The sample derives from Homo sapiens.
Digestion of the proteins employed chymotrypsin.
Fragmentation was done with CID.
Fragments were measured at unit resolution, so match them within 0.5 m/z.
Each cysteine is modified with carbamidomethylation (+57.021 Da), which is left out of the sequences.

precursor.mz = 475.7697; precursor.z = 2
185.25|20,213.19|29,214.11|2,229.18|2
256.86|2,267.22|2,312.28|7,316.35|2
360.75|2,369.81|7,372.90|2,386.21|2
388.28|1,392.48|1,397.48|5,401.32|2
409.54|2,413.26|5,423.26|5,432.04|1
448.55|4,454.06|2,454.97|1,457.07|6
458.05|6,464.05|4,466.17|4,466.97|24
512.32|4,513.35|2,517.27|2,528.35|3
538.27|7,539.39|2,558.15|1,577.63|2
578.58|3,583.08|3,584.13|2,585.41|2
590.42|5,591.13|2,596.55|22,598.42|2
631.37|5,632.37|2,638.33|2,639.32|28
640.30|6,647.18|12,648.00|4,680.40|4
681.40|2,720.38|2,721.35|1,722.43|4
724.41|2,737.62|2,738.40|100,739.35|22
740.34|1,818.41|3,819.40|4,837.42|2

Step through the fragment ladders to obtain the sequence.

With m/z 475.7697 and charge 2+, the precursor has a neutral mass of 949.525 Da.

From a start of water plus a proton (19.018), the y ions read from the C-terminal end:
y? 423.26: +404.24 = an unresolved gap
y? 538.27: +115.01 = D
y? 639.32: +101.05 = T
y? 738.40: +99.08 = V
y? 837.42: +99.02 = V
Last y -> MH+ (whole peptide): 113.11 = L/I

The b ladder begins at 1.007 (a proton) and is read from the N-terminus:
b2 213.19: +212.18 = a gap that could be D + P, or L/I + V
b3 312.28: +99.09 = V
b4 413.26: +100.98 = T
b5 528.35: +115.09 = D
b6 585.41: +57.06 = G
b7 722.43: +137.02 = H
Gap from the last b ion to MH+ - H2O: 210.09 = a gap that could be L/I + P

That gives LVVTDGH<210.09>; these steps do not settle the rest. Leu and Ile weigh the same, so both are written L.

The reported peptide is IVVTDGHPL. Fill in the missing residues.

210.09: PL, 210.137 by calculation
Calculated mass 949.523 Da; observed 949.525 Da.

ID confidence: confident
Fragment annotation:
185.25	a_2+
213.19	b_2+
312.28	b_3+
369.81	y_7++
413.26	b_4+
423.26	y_4+
466.97	precursor-H2O++
528.35	b_5+
538.27	y_5+
539.39	y_5+ 13C
585.41	b_6+
639.32	y_6+
640.30	y_6+ 13C
722.43	b_7+
738.40	y_7+
739.35	y_7+ 13C
837.42	y_8+